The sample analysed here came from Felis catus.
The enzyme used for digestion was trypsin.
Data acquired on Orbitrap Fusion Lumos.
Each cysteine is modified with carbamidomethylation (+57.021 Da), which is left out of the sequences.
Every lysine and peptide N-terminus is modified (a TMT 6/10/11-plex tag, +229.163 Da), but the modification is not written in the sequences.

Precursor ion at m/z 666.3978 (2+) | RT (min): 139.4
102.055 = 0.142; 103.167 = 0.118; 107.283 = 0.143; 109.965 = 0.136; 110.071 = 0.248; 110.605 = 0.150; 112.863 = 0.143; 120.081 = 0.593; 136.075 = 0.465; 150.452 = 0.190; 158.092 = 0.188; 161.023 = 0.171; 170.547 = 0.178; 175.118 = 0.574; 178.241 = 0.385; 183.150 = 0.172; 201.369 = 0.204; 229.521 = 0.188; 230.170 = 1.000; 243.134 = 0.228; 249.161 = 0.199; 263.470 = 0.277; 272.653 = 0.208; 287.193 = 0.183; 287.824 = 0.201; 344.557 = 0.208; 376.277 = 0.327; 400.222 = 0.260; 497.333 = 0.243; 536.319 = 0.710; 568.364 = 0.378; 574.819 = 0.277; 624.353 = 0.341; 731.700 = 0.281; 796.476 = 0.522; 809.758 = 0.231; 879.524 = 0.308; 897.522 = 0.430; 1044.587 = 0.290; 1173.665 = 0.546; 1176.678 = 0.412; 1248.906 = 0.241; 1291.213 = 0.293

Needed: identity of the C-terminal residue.
Arginine, symbol R.

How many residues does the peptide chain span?
It contains 10 residues.

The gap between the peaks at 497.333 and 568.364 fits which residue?
The two peaks differ by 71.031; this matches alanine (A), residue mass 71.037.

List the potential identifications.
- GPLALDTFLR [99%]

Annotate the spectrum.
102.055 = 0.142 ?; 103.167 = 0.118 ?; 107.283 = 0.143 ?; 109.965 = 0.136 ?; 110.071 = 0.248 ?; 110.605 = 0.150 ?; 112.863 = 0.143 ?; 120.081 = 0.593 F immonium; 136.075 = 0.465 ?; 150.452 = 0.190 ?; 158.092 = 0.188 y1-NH3; 161.023 = 0.171 ?; 170.547 = 0.178 ?; 175.118 = 0.574 y1; 178.241 = 0.385 ?; 183.150 = 0.172 ?; 201.369 = 0.204 ?; 229.521 = 0.188 ?; 230.170 = 1.000 intact tag; 243.134 = 0.228 ?; 249.161 = 0.199 ?; 263.470 = 0.277 ?; 272.653 = 0.208 ?; 287.193 = 0.183 b1; 287.824 = 0.201 ?; 344.557 = 0.208 ?; 376.277 = 0.327 ?; 400.222 = 0.260 ?; 497.333 = 0.243 b3; 536.319 = 0.710 y4; 568.364 = 0.378 b4; 574.819 = 0.277 ?; 624.353 = 0.341 ?; 731.700 = 0.281 ?; 796.476 = 0.522 b6; 809.758 = 0.231 ?; 879.524 = 0.308 ?; 897.522 = 0.430 b7; 1044.587 = 0.290 b8; 1173.665 = 0.546 ?; 1176.678 = 0.412 ?; 1248.906 = 0.241 ?; 1291.213 = 0.293 ?

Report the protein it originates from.
Extracellular calcium-sensing receptor (CASR, A0ABI7YY68), residues 366 to 375 (shared; other genes: 1).

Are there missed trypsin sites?
No.